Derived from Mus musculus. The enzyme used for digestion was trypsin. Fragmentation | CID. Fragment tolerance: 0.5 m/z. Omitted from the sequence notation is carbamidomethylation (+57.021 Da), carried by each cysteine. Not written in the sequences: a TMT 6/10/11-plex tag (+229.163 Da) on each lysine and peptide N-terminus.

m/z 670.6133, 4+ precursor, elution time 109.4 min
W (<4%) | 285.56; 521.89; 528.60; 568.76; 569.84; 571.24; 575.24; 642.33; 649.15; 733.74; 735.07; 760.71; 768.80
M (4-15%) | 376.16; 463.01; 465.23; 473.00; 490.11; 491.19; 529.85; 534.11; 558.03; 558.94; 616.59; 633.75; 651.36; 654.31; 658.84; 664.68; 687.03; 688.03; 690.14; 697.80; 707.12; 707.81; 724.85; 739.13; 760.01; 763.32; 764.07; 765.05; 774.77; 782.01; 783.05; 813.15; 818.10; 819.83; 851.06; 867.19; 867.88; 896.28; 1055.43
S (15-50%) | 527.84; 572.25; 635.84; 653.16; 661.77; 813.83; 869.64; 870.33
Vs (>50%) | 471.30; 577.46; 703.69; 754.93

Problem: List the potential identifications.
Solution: IEPIDVEEGDSIVLPCNPPK
How sure: 99%
Other candidates: none

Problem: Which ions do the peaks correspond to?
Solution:
m/z 577.46: y_8 2+
m/z 471.30: y_6 2+
m/z 527.84: y_7 2+
m/z 870.33: b_14 2+
m/z 813.83: b_13 2+
m/z 376.16: y_1
m/z 764.07: b_12 2+
m/z 735.07: y_11 2+

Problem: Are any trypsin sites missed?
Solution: None.